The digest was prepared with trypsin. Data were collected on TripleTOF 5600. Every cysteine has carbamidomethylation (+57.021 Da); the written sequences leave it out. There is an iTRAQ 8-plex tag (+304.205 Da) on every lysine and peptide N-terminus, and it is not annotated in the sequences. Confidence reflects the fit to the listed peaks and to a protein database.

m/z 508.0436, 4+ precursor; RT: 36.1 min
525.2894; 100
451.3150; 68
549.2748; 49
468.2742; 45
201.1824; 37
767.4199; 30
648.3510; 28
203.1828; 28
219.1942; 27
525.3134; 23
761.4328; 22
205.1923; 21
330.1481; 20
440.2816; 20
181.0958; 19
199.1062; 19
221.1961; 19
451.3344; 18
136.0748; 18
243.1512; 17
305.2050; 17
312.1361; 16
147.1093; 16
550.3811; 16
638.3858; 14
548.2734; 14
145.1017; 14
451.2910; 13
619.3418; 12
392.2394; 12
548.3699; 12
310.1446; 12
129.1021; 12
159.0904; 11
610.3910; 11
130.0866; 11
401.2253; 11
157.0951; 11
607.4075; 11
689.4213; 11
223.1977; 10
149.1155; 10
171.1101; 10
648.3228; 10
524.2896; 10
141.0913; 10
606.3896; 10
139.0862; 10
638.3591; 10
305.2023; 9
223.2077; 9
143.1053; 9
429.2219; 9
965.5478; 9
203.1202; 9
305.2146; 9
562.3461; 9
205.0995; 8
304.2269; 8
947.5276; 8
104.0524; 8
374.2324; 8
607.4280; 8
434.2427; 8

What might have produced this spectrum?
YGIEPTMVVQGVK (0.99)

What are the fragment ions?
451.3150: y1+
550.3811: y2+
607.4075: y3+
468.2742: b1+
525.2894: b2+
638.3858: b3+
767.4199: b4+
947.5276: b6-H2O+
440.2816: a1+
610.3910: a3+
312.1361: int PTM-H2O
330.1481: int PTM
104.0524: immonium M
136.0748: immonium Y

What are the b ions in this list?
b1, b2, b3 and b4.

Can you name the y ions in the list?
y1, y2 and y3.